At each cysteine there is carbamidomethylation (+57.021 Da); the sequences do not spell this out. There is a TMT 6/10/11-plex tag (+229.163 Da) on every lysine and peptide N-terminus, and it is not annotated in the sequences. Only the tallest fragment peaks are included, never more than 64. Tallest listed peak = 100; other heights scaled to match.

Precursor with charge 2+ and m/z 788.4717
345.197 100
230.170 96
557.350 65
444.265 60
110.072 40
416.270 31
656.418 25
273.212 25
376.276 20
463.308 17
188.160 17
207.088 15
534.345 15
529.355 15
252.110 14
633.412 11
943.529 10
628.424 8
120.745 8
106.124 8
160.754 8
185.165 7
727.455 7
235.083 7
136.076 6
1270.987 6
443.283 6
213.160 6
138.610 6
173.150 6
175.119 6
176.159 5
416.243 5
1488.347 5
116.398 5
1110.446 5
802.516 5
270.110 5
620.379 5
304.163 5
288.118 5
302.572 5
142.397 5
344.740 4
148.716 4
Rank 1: DVLVATDVASK 0.99
PTMs: only the fixed ones | Chemical formula: C64[13C]8H124N14[15N]2O22 | Error: +0.2 ppm | Intensity explained: 69% | Bonds covered: 9 of 10 | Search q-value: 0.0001 | Taxon: Homo sapiens | Neutral mass: 1574.929 Da
Fragment matches: 345.20 (b1), 230.17 (cleaved tag), 557.35 (b3), 444.27 (b2), 416.27 (a2), 656.42 (b4), 376.28 (y1), 463.31 (y2), 534.35 (y3), 529.36 (a3), 633.41 (y4), 943.53 (b7), 628.42 (a4), 185.17 (VL-28 internal), 727.46 (b5), 213.16 (VL internal), 416.24 (y6-18^2+), 270.11 (ATD-18 internal), 288.12 (ATD internal)

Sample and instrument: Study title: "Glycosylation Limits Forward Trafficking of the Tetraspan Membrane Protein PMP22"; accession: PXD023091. Organism: Homo sapiens. The sample: strain: HEK293; material: cell lysate; treatment: anti-myc co-immunoprecipitation (PMP22 bait); extract: anti-myc immunoprecipitate; method: TMT 6-plex, MudPIT LC-MS/MS. Cleavage enzyme: trypsin. The technique used to fragment the peptides was HCD.